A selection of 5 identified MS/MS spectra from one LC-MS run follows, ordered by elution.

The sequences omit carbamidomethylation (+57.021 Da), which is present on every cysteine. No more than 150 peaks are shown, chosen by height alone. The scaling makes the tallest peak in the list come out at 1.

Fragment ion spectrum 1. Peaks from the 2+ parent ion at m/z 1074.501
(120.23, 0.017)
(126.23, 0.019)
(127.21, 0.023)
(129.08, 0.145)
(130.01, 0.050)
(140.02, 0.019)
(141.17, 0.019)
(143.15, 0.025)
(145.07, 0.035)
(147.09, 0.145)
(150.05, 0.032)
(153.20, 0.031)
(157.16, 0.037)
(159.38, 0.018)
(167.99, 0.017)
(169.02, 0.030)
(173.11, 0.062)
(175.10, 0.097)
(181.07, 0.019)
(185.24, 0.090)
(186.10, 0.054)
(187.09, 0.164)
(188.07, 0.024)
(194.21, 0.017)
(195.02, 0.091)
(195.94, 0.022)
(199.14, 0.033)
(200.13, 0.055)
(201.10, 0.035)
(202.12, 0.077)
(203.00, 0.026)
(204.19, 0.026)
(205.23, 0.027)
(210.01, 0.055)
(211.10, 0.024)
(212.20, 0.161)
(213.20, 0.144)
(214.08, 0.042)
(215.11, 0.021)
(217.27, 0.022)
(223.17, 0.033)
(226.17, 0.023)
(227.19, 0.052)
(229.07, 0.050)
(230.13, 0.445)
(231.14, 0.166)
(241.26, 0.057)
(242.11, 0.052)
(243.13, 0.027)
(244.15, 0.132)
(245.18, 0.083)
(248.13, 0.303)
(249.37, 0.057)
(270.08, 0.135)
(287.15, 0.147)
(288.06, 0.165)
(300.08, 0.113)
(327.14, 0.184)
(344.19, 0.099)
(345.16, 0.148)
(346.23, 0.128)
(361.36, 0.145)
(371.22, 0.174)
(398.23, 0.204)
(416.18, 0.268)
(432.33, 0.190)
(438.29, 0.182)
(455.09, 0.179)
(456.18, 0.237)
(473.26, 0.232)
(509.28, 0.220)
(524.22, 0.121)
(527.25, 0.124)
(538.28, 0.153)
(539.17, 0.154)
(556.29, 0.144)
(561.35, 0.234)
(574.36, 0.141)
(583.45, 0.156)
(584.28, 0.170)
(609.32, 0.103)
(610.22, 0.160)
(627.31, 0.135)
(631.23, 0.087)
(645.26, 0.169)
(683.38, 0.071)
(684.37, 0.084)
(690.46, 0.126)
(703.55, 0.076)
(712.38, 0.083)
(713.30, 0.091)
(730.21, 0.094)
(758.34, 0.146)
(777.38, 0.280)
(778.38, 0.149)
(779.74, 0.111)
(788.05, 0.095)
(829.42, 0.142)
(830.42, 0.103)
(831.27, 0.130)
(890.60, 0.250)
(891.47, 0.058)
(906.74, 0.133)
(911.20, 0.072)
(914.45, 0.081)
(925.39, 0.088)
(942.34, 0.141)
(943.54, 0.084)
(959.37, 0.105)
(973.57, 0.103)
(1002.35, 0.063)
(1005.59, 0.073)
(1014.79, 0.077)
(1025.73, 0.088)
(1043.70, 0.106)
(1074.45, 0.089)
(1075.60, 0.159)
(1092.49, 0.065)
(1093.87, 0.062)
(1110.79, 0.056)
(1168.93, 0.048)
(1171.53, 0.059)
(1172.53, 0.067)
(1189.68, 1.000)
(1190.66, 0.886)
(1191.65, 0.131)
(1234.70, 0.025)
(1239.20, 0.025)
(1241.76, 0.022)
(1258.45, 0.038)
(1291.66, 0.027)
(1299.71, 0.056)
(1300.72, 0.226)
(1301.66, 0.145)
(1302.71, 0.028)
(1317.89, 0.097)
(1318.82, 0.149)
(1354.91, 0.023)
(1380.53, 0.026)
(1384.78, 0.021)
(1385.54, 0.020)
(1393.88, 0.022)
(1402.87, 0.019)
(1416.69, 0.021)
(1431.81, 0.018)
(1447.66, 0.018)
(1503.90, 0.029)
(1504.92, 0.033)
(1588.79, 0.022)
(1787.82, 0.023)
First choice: TQGGETAGEQPSDLSEEALTK
Confidence: firm, 99%
Modified residues: none | Chemical formula: C87H142N24O39 | From protein: Phenylalanine--tRNA ligase alpha subunit (pheS, I7FN65) | Location: 4-24 | Measured neutral mass: 2146.987 Da
Explained peaks:
1189.68 y11
1190.66 y11 13C
230.13 b2
248.13 y2
777.38 y7
890.60 y8
456.18 b5-NH3
561.35 y5
473.26 b5
432.33 y4
327.14 b4-NH3
645.26 b7
212.20 b2-H2O
778.38 y7 13C
287.15 b3
129.08 y1-H2O
147.09 y1
361.36 y3
556.29 b6-H2O
942.34 b10-NH3
574.36 b6
270.08 b3-NH3
627.31 b7-H2O
831.27 b9
690.46 y6
959.37 b10
344.19 b4
788.05 y15^2
684.37 b8-H2O
202.12 a2
1005.59 y9
1172.53 y11-NH3
1092.49 y10
1171.53 y11-H2O
891.47 y8 13C
1299.71 y12-H2O
1258.45 b13

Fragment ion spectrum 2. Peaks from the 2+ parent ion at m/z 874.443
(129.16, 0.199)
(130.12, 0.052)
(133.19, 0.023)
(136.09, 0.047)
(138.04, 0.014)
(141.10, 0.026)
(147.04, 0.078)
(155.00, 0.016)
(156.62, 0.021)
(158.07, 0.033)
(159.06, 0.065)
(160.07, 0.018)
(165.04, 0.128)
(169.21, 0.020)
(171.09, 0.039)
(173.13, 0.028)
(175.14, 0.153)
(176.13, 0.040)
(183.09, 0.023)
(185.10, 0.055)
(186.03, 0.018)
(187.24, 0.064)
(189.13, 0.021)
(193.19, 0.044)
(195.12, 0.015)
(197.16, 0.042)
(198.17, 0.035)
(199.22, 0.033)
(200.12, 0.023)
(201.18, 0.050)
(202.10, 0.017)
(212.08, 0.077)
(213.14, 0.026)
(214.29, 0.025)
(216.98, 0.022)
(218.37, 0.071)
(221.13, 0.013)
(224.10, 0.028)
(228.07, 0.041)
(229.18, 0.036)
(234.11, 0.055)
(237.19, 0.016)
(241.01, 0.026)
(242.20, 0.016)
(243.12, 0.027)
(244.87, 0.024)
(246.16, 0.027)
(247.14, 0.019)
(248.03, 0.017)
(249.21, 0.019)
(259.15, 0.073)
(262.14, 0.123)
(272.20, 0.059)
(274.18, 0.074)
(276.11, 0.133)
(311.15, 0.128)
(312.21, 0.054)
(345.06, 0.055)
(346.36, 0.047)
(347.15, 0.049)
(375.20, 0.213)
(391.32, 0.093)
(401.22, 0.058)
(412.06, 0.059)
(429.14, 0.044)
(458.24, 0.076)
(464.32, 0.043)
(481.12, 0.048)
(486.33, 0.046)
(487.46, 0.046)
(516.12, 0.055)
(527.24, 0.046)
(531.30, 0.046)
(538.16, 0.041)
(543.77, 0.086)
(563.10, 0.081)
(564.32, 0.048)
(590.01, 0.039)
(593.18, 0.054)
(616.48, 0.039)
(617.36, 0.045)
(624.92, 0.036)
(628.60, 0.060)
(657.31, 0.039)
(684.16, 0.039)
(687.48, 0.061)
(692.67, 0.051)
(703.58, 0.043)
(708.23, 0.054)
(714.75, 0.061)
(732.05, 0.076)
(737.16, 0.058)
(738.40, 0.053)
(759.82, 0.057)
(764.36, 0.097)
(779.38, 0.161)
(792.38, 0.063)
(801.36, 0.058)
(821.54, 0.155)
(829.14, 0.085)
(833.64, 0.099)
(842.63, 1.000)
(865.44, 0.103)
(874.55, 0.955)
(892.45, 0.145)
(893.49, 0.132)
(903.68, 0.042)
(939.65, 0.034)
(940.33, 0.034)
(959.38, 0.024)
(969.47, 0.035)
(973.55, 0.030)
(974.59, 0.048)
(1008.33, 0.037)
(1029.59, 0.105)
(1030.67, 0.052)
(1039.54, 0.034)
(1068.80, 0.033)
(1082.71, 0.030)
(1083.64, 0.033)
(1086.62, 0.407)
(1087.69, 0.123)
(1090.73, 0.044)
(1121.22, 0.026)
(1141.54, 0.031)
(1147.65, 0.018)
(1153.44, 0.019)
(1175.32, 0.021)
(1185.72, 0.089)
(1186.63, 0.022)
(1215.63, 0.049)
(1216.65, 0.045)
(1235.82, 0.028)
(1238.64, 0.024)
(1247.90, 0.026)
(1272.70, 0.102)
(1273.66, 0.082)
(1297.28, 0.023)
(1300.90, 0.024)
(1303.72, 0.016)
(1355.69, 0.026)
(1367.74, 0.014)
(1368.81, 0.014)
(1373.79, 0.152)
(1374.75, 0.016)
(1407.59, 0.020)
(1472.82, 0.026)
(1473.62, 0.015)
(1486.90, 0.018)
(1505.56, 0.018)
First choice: M(+15.99)QVTSVGHAGFLIESR
Confidence: firm, 99%
Modified residues: oxidation on M1 | Chemical formula: C75H122N22O24S | From protein: Putative Rieske 2Fe-2S iron-sulfur protein MSMEG_6410/MSMEI_6242 (MSMEG_6410, A0R635) | Location: 1-16 | Measured neutral mass: 1746.871 Da
Explained peaks:
1086.62 y10
375.20 b3
821.54 y7
175.14 y1
1373.79 y13
892.45 y8
276.11 b2
1087.69 y10 13C
262.14 y2
1029.59 y9
865.44 parent-H2O^2
1272.70 y12
764.36 y6
391.32 y3
1185.72 y11
543.77 y10^2
1273.66 y12 13C
563.10 b5
458.24 b4-H2O
259.15 b2-NH3
1030.67 y9 13C
347.15 a3
486.33 y4-H2O
617.36 y5
1472.82 y14
1355.69 y13-H2O
1186.63 y11 13C
1374.75 y13 13C
1473.62 y14 13C

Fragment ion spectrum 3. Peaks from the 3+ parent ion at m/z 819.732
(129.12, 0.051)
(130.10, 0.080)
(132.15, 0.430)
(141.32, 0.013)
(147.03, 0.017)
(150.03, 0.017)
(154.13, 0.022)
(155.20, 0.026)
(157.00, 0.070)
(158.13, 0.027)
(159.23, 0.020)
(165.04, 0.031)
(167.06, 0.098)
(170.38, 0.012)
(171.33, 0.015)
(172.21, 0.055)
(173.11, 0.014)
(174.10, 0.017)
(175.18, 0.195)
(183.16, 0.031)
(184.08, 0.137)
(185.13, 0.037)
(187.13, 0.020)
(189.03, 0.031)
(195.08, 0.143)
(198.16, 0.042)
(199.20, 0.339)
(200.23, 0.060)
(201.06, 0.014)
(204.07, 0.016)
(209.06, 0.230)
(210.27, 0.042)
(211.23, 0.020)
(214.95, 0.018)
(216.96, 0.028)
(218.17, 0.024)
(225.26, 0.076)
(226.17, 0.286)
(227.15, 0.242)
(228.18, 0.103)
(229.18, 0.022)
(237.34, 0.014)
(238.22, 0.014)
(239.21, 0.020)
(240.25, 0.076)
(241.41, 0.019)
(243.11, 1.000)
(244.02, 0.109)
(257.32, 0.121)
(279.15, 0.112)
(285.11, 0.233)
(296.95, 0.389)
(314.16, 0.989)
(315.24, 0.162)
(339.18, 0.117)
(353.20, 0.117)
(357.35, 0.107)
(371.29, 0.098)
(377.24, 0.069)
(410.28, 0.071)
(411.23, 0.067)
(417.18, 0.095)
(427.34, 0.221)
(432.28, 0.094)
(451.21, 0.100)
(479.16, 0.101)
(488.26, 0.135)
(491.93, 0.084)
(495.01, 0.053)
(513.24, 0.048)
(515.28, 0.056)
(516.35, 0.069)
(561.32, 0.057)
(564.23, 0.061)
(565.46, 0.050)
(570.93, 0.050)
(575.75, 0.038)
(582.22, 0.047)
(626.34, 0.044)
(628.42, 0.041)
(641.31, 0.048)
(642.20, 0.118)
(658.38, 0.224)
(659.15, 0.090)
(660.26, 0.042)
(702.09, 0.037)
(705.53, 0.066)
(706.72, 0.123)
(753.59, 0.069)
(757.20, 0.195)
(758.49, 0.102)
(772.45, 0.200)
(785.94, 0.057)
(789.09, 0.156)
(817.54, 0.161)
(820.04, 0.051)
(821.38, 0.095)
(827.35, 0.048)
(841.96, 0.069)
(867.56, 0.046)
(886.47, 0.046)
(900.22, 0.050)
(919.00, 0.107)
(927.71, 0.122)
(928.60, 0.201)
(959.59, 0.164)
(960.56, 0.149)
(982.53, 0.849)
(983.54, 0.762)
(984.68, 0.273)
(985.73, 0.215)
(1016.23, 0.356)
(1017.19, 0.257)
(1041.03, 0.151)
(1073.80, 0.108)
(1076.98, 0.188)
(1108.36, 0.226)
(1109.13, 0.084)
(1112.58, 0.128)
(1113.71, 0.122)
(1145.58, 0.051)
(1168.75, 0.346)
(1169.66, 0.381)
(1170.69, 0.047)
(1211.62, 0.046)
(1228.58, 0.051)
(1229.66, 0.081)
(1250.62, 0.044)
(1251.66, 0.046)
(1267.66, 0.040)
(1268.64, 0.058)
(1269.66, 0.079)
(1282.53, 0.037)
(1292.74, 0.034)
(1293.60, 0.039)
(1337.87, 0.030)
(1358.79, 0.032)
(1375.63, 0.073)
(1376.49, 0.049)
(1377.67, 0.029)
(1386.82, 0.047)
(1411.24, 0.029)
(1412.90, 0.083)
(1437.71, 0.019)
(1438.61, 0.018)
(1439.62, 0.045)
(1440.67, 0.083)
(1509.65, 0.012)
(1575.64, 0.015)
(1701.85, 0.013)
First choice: NQAILGNIGHFDNEIDM(+15.99)AALER
Confidence: firm, 99%
Modified residues: oxidation on M17 | Chemical formula: C104H165N31O36S | From protein: Adenosylhomocysteinase (ahcY, A4ZHR8) | Location: 345-366 | Measured neutral mass: 2456.174 Da
Explained peaks:
243.11 b2
314.16 b3
1016.23 y18^2
226.17 b2-NH3
1108.36 y20^2
427.34 b4
175.18 y1
959.59 y17^2
817.54 y14^2
789.09 y13^2
488.26 y4
417.18 y3
410.28 b4-NH3
1439.62 y12
1292.74 y11

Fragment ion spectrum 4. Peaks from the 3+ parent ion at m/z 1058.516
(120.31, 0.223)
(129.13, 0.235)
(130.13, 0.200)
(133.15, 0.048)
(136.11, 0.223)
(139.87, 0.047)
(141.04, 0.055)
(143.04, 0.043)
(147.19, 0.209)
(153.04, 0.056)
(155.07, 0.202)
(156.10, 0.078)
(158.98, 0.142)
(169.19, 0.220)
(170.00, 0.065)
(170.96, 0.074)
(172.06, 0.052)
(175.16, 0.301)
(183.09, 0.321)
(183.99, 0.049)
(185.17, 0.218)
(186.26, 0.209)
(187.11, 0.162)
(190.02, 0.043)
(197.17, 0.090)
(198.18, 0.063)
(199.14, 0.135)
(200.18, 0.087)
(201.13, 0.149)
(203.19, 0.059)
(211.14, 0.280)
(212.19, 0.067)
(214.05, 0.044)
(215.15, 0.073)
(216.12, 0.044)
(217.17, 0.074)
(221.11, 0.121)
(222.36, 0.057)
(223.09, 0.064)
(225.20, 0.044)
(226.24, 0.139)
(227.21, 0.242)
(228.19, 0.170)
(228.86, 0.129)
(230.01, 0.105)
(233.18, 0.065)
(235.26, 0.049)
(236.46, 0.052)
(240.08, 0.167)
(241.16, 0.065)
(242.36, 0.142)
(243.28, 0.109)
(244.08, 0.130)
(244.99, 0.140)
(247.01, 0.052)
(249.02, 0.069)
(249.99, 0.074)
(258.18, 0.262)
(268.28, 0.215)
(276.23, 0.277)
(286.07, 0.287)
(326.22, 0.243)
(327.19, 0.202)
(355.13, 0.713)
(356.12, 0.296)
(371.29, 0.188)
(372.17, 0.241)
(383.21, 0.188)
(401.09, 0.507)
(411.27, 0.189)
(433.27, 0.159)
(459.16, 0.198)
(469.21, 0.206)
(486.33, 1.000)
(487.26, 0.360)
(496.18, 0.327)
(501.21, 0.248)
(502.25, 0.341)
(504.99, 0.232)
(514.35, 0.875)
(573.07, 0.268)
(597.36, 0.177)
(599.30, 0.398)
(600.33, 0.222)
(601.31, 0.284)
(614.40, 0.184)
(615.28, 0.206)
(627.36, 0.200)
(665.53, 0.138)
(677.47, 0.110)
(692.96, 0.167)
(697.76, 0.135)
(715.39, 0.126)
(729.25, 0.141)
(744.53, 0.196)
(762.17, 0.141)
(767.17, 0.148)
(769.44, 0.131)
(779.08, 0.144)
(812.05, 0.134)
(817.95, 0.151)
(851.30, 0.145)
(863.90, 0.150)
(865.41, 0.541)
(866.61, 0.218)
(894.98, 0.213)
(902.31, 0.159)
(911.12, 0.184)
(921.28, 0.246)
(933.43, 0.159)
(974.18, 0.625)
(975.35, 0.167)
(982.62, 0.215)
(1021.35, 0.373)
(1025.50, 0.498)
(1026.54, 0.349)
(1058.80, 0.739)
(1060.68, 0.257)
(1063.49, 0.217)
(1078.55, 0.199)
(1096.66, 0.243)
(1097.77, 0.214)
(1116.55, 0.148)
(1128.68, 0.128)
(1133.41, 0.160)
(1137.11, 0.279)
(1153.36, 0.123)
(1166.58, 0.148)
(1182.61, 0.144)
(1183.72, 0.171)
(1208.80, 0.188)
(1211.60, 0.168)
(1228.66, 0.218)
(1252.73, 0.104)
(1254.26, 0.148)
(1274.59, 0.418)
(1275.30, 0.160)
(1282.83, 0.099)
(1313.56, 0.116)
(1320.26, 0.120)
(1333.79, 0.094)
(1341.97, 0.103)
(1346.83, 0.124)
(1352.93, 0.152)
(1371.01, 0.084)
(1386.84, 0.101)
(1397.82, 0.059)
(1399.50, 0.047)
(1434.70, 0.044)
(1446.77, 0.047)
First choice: LPGMDLPEQFVPVEHSDADAPALEEPLEK
Confidence: firm, 99%
Modified residues: none | Chemical formula: C141H217N33O48S | From protein: CTP synthase (pyrG, A0QYQ7) | Location: 557-585 | Measured neutral mass: 3172.526 Da
Explained peaks:
486.33 y4
514.35 b5
974.18 y18^2
1025.50 y9
1274.59 y23^2
487.26 y4 13C
1026.54 y9 13C
496.18 b5-H2O
183.09 a2
211.14 b2
276.23 y2
258.18 y2-H2O
1096.66 y10
129.13 y1-H2O
268.28 b3
1097.77 y10 13C
147.19 y1
615.28 y5
627.36 b6
744.53 y6
597.36 y5-H2O
1211.60 y11
1282.83 y12
1397.82 y13

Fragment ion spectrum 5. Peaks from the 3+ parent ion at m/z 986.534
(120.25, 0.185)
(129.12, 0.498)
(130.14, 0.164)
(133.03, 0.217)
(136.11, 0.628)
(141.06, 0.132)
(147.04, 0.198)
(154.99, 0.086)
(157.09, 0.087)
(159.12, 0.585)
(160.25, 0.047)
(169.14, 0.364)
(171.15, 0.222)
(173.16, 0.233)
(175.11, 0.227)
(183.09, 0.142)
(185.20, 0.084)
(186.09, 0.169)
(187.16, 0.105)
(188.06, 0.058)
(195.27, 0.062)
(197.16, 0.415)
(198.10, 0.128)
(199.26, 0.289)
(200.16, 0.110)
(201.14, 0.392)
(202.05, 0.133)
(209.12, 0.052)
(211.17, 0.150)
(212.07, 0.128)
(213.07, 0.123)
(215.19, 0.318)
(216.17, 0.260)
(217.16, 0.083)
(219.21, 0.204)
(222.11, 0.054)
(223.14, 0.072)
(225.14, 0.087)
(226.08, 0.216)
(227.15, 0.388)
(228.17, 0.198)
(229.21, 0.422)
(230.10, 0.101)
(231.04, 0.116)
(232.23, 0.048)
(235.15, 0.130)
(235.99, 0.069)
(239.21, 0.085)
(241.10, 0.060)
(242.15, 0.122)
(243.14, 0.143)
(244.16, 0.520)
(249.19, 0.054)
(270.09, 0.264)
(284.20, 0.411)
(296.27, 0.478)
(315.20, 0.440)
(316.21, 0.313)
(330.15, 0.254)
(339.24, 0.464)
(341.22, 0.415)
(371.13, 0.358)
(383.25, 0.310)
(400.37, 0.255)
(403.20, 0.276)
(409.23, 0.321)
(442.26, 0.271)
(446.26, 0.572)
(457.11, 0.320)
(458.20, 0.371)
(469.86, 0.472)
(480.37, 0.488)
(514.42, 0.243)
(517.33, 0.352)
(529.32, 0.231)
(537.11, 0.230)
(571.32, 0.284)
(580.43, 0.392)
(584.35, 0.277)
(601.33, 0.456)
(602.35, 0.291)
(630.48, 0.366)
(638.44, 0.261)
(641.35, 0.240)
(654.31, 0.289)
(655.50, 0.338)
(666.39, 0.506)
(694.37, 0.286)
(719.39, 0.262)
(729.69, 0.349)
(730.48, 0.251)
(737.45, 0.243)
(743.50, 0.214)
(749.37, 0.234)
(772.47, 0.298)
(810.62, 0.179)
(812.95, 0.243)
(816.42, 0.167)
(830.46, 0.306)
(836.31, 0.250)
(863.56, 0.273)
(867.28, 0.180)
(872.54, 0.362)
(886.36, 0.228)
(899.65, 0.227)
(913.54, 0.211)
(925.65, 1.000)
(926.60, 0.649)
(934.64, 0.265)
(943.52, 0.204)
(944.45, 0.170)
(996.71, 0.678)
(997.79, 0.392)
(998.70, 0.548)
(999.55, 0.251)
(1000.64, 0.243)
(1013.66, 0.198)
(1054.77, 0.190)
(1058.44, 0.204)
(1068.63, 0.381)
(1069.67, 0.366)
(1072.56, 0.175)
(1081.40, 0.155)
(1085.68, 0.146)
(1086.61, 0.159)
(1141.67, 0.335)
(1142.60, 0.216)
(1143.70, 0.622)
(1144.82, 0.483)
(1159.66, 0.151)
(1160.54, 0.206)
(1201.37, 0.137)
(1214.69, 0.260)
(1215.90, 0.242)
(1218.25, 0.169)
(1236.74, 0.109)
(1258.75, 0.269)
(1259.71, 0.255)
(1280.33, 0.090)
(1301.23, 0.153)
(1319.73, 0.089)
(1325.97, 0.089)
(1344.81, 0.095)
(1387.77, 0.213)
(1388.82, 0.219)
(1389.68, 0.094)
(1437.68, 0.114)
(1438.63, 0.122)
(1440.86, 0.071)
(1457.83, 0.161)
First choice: KTGLSIDDIDTVEINEAFAPVVLAWIK
Confidence: firm, 99%
Modified residues: none | Chemical formula: C136H217N31O42 | From protein: Acetyl-CoA acetyltransferase (MSMEG_6008, A0R4Z5) | Location: 292-318 | Measured neutral mass: 2956.580 Da
Explained peaks:
925.65 y8
996.71 y9
926.60 y8 13C
1143.70 y10
159.12 imm. W
446.26 y3
244.16 b5^2
129.12 y1-H2O
1144.82 y10 13C
997.79 y9 13C
580.43 b11^2
630.48 y5
872.54 b16^2
517.33 y4
729.69 y13^2 or y6
830.46 b8
694.37 b13^2
1258.75 b12
1214.69 y11
1259.71 b12 13C
400.37 b4
1388.82 b13 13C
1387.77 b13
1058.44 b10
943.52 b9
147.04 y1
120.25 imm. F
1457.83 y13
1159.66 b11
1440.86 y13-NH3

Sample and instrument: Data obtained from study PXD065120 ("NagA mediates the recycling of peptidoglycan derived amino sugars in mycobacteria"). In terms of species, the sample is from Mycolicibacterium smegmatis. The sample: material: whole cells; medium: Middlebrook 7H9; time: mid-exponential phase (OD600 0.8); genotype: wild type. Proteins were proteolysed with trypsin. Run on Orbitrap Fusion. Fragments were measured at unit resolution, so match them within 0.5 m/z.